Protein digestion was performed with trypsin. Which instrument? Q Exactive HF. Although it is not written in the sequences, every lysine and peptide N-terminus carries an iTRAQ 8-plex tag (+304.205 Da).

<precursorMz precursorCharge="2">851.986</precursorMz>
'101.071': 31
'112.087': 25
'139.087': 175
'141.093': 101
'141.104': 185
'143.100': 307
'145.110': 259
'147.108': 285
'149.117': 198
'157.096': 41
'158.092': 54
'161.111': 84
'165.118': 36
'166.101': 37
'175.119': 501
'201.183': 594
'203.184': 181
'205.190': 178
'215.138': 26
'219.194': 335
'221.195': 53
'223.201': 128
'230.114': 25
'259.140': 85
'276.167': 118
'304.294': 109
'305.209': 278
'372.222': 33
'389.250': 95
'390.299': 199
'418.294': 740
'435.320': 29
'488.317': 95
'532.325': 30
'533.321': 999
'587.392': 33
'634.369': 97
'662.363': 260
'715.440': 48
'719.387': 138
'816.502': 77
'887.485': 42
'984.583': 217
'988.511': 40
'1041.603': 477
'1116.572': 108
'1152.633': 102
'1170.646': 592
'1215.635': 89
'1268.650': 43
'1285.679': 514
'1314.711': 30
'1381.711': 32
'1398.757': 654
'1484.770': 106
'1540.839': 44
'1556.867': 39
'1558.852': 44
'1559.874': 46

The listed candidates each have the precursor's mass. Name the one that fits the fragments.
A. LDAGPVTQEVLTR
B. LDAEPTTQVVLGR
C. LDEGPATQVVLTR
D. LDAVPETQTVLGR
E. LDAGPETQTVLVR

C

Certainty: almost certain
Ions assigned: 101.071 -> imm(Q); 112.087 -> imm(R-NH3); 158.092 -> y1-NH3; 175.119 -> y1; 215.138 -> internal-LT; 230.114 -> internal-TQ; 259.140 -> y2-NH3; 276.167 -> y2; 305.209 -> intact tag; 372.222 -> y3-NH3; 389.250 -> y3; 390.299 -> a1; 418.294 -> b1; 488.317 -> y4; 533.321 -> b2; 587.392 -> y5; 634.369 -> a3; 662.363 -> b3; 715.440 -> y6; 719.387 -> b4; 816.502 -> y7; 887.485 -> b6; 984.583 -> y9; 988.511 -> b7; 1041.603 -> y10; 1116.572 -> b8; 1152.633 -> y11-H2O; 1170.646 -> y11; 1215.635 -> b9; 1268.650 -> y12-NH3; 1285.679 -> y12; 1314.711 -> b10